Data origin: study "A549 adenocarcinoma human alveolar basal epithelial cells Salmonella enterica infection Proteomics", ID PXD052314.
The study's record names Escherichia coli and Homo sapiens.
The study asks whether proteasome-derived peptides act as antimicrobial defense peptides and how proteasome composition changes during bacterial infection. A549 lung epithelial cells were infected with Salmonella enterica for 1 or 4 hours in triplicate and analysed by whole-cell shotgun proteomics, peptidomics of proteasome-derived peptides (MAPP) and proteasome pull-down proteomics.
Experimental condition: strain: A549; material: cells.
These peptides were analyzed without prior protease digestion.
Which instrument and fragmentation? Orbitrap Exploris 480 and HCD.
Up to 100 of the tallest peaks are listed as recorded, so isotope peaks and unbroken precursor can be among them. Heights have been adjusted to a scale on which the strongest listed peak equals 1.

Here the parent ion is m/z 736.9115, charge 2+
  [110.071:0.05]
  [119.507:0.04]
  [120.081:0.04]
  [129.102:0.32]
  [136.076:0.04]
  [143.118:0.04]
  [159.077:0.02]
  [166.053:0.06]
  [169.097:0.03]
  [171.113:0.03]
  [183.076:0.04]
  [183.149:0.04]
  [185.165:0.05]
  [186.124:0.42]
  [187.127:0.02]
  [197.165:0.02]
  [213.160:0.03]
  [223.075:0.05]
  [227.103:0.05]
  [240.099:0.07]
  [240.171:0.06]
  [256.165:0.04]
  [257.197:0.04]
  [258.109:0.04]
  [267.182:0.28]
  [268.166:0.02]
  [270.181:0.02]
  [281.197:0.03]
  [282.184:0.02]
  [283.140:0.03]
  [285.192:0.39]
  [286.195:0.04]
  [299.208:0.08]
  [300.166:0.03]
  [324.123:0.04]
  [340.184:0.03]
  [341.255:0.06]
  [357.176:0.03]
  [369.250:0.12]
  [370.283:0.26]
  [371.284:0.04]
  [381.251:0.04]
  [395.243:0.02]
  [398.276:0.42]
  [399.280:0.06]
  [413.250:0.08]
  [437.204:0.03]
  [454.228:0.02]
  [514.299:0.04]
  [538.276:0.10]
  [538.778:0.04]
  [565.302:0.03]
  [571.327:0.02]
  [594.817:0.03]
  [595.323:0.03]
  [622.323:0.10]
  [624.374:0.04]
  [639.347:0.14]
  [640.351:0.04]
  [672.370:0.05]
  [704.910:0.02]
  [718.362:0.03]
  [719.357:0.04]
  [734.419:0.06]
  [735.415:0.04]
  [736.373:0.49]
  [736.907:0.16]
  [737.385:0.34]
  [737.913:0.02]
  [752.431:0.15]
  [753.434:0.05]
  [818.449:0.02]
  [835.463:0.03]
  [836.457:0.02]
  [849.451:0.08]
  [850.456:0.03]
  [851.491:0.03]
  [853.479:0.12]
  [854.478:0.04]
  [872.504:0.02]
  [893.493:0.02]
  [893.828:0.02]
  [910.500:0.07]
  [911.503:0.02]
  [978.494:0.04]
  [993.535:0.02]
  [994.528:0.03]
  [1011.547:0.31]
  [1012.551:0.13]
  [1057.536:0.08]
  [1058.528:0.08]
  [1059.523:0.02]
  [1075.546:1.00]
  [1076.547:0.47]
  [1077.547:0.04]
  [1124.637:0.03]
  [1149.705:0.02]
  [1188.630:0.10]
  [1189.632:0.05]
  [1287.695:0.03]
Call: GKVIPELNGKLTGM[Oxidation] (50%); or GKVLPELNGKLTGM[Oxidation] (50%)
Precursor neutral mass: 1471.808 Da
Marked peaks, assuming the first:
* 159.077 = y2-CH4SO+
* 166.053 = y1+
* 169.097 = b2-NH3+
* 185.165 = int(VI-CO)
* 186.124 = b2+
* 187.127 = b2+ isotope
* 213.160 = int(VI)
* 223.075 = y2+
* 227.103 = int(PE)
* 257.197 = a3+
* 267.182 = b3-H2O+
* 268.166 = b3-NH3+
* 285.192 = b3+
* 286.195 = b3+ isotope
* 299.208 = int(GKL)
* 300.166 = int(NGK)
* 324.123 = y3+
* 340.184 = int(IPE)
* 341.255 = int(KVI)
* 357.176 = int(ELN)
* 370.283 = a4+
* 371.284 = a4+ isotope
* 381.251 = b4-NH3+
* 398.276 = b4+
* 399.280 = b4+ isotope
* 413.250 = int(LNGK)
* 437.204 = y4+
* 454.228 = int(PELN)
* 538.276 = y10++
* 538.778 = y10++ isotope
* 565.302 = y5+
* 594.817 = y11++
* 595.323 = y11++ isotope
* 622.323 = y6+
* 624.374 = b6+
* 639.347 = int(PELNGK)
* 640.351 = int(PELNGK) isotope
* 672.370 = y7-CH4SO+
* 704.910 = parent-CH4SO++
* 718.362 = y7-H2O+
* 736.907 = parent++
* 849.451 = y8+
* 850.456 = y8+ isotope
* 851.491 = b8+
* 978.494 = y9+
* 1011.547 = y10-CH4SO+
* 1012.551 = y10-CH4SO+ isotope
* 1057.536 = y10-H2O+
* 1075.546 = y10+
* 1076.547 = y10+ isotope
* 1077.547 = y10+ 2nd isotope
* 1124.637 = y11-CH4SO+
* 1149.705 = b11+
* 1188.630 = y11+
* 1189.632 = y11+ isotope
* 1287.695 = y12+